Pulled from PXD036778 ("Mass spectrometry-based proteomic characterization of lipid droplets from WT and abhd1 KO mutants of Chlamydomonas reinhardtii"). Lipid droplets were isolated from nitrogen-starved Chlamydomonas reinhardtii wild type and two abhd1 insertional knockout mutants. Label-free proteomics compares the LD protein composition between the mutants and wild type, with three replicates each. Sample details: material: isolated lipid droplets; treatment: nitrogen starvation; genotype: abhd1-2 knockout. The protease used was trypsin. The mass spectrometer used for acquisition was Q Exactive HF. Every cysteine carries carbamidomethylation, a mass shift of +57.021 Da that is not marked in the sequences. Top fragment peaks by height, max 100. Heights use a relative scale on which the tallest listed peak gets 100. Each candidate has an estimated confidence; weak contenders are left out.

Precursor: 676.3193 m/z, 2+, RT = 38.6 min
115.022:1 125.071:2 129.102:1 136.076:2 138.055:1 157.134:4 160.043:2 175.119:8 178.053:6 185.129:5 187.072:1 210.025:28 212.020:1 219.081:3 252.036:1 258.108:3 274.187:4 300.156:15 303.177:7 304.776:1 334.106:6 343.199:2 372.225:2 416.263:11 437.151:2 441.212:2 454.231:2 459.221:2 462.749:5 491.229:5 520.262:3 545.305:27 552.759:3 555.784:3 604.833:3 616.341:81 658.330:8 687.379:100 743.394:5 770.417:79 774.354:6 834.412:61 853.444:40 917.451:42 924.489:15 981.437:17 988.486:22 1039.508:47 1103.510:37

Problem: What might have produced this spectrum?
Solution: LADAM(+15.99)M(+15.99)AAELQR (very strong)

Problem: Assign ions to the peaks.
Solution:
a2 157.134
y1 175.119
b2 185.129
internal AD 187.072
internal AM(+15.99) 219.081
internal ADA 258.108
b3 300.156
y2 303.177
internal DAM(+15.99) 334.106
y3 416.263
internal AM(+15.99)M(+15.99)A 437.151
b5-CH4SO 454.231
y8 2+ 491.229
y4 545.305
y5 616.341
y6 687.379
y7-CH4SO 770.417
y7 834.412
y8-CH4SO 917.451
y9-CH4SO 988.486
y10-CH4SO 1103.510

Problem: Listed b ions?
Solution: b2 and b3.

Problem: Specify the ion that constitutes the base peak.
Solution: m/z 687.379 is y6: the last 6 residues (AAELQR), charge 1+.

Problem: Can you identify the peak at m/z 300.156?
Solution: m/z 300.156 represents b3, namely the first 3 residues (LAD), charge 1+.

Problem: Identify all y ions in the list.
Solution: y1, y2, y3, y4, y5, y6, y7 and y8.